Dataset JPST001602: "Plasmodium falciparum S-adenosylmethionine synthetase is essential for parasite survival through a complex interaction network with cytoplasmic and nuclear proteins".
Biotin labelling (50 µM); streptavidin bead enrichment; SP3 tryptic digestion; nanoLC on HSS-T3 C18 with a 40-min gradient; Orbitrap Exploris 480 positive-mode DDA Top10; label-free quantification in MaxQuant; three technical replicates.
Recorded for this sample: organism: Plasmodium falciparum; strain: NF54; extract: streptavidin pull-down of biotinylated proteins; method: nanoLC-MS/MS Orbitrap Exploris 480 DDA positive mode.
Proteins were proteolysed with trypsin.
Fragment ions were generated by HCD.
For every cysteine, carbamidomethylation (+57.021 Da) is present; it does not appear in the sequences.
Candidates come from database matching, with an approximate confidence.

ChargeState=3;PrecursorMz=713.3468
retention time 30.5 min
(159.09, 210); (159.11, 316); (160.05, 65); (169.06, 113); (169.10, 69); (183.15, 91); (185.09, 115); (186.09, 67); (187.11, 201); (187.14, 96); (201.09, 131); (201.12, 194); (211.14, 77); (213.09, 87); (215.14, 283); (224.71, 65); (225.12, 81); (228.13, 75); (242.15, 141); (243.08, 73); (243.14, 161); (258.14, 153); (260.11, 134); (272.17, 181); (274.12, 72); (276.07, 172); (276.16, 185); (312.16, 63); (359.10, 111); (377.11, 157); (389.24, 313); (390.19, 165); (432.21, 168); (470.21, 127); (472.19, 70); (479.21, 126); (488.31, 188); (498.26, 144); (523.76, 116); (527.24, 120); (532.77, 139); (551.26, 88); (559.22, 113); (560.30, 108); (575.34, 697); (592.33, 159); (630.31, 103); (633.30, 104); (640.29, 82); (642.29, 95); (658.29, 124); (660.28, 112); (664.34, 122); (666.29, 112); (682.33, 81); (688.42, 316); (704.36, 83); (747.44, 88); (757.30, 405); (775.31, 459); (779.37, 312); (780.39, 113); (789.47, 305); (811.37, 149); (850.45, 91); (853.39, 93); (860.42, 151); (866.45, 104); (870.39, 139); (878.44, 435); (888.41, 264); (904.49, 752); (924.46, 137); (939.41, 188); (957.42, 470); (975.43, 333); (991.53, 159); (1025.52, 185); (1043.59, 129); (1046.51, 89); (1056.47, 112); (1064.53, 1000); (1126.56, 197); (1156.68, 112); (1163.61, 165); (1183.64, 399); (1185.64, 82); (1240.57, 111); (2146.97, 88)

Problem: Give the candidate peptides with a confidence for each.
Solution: {"ETDKADDISVCDTISVIEK": "99%"}

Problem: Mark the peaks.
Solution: int SV-CO 159.11 | int SV 187.11 | int TI-CO 187.14 | int IS 201.12 | b2-H2O+ 213.09 | int TI 215.14 | int IE-H2O 225.12 | int IE 243.14 | y2-H2O+ 258.14 | int VC 260.11 | int CD 276.07 | y2+ 276.16 | int CDT-H2O 359.10 | int CDT 377.11 | y3+ 389.24 | b9-H2O++ 479.21 | y4+ 488.31 | y9-H2O++ 523.76 | b5-H2O+ 527.24 | y9++ 532.77 | y5+ 575.34 | b6+ 660.28 | y6+ 688.42 | b7-H2O+ 757.30 | b7+ 775.31 | y7+ 789.47 | b8-H2O+ 870.39 | b8+ 888.41 | y8+ 904.49 | b9-H2O+ 957.42 | b9+ 975.43 | y9-H2O+ 1046.51 | b10-H2O+ 1056.47 | y9+ 1064.53 | y10+ 1163.61